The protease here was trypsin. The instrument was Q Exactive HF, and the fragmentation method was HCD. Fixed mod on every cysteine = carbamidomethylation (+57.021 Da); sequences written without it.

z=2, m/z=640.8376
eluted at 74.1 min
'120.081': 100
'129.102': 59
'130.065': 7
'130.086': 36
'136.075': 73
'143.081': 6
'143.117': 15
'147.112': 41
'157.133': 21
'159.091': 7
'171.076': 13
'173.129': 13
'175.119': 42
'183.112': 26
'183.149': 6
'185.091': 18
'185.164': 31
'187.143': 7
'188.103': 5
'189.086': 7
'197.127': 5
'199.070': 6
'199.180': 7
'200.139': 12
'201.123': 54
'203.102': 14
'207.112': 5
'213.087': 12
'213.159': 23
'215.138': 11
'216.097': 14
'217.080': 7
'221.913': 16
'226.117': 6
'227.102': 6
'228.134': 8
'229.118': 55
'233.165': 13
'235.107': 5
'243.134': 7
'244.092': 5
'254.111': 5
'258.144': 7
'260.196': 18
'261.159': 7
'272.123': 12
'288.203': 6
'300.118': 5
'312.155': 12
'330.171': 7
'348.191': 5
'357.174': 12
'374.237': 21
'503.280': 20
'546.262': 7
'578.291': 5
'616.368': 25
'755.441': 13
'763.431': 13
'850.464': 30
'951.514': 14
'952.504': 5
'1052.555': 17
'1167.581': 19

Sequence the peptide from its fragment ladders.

Precursor m/z 640.8376 at 2+ works out to 1279.661 Da neutral mass.

y ions: C-terminus first, starting mass water plus a proton (19.018):
y1 147.112: +128.094 = K
y2 260.196: +113.084 = L/I
y3 374.237: +114.041 = N
y4 503.280: +129.043 = E
y5 616.368: +113.088 = L/I
y6 763.431: +147.063 = F
y7 850.464: +87.033 = S
y8 951.514: +101.050 = T
y9 1052.555: +101.041 = T
y10 1167.581: +115.026 = D
What is left from the last y ion to MH+: 113.09 = L/I

b series, reading in from the N-terminus, initial value a proton (1.007):
b2 229.118: +228.111 = a gap that could be D + L/I, or E + V, or M + P
b3 330.171: +101.053 = T

The peptide that matches is IDTTSFLENLK, with a calculated mass of 1279.666 Da. The steps do not tell L from I, so the letters chosen there are not shown by the ladders.

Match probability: 0.99
Explained peaks: Imm-F 120.081 | y1-H2O 129.102 | y1-NH3 130.086 | y1 147.112 | int(TS-H2O) 171.076 | int(TT-H2O) 185.091 | int(TS) 189.086 | int(DT-H2O) 199.070 | int(NL-CO) 200.139 | a2 201.123 | int(TT) 203.102 | int(SF-CO) 207.112 | int(LE-CO) 215.138 | int(EN-CO) 216.097 | int(DT) 217.080 | int(NL) 228.134 | b2 229.118 | int(FL-CO) 233.165 | int(SF) 235.107 | int(LE) 243.134 | int(EN) 244.092 | y2 260.196 | int(FL) 261.159 | b3-H2O 312.155 | b3 330.171 | int(SFL) 348.191 | int(LEN) 357.174 | y3 374.237 | y4 503.280 | y5 616.368 | y6 763.431 | y7 850.464 | y8 951.514 | y9 1052.555 | y10 1167.581